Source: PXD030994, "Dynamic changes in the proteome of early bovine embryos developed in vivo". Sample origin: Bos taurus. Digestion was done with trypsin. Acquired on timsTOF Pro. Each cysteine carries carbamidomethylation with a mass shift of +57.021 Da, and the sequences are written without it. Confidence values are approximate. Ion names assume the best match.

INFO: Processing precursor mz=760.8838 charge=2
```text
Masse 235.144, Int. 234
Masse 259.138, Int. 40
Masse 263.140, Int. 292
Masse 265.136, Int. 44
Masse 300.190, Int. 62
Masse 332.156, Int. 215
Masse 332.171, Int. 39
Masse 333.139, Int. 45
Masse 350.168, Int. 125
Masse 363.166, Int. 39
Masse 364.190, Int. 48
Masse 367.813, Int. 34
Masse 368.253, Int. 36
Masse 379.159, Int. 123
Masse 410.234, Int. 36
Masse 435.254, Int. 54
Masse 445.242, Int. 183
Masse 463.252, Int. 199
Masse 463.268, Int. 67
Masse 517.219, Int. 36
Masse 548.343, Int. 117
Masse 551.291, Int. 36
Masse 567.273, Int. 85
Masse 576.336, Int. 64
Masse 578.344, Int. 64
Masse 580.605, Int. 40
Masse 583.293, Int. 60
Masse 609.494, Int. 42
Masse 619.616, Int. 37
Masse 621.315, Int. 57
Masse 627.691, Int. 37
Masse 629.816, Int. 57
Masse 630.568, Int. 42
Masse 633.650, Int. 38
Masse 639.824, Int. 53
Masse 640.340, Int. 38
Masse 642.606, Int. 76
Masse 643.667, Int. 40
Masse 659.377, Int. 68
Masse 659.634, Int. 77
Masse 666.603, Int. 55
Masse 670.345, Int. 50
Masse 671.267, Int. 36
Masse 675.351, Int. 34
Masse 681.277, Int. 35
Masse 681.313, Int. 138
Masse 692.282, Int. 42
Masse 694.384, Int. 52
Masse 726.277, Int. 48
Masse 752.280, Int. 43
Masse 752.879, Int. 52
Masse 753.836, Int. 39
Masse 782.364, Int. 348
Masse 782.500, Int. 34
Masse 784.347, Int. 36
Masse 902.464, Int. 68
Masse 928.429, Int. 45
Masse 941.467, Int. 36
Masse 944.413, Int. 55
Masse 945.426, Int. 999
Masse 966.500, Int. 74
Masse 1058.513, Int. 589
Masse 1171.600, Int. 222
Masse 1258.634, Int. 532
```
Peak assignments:
567.273 → y5
681.313 → y6 +N
782.364 → y7 +T
945.426 → y8 +Y
1058.513 → y9 +I
1171.600 → y10 +L
1258.634 → y11 +S
629.816 → y11++
263.140 → b2 +YV
350.168 → b3 +S
463.252 → b4 +L
576.336 → b5 +I
670.345 → y12-H2O++
332.156 → b3-H2O
445.242 → b4-H2O
235.144 → a2
548.343 → a5
300.190 → int. VSL
379.159 → int. YTN
Interpretation: YVSLIYTNYEAGK, probability 0.99
Formula: C71H105N15O22; Calculated monoisotopic mass: 1519.7559 Da; Cleavages seen: 7 of 12; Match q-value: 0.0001; Neutral mass: 1519.753 Da; Order not shown by the fragments: Y1-V2, Y9-K13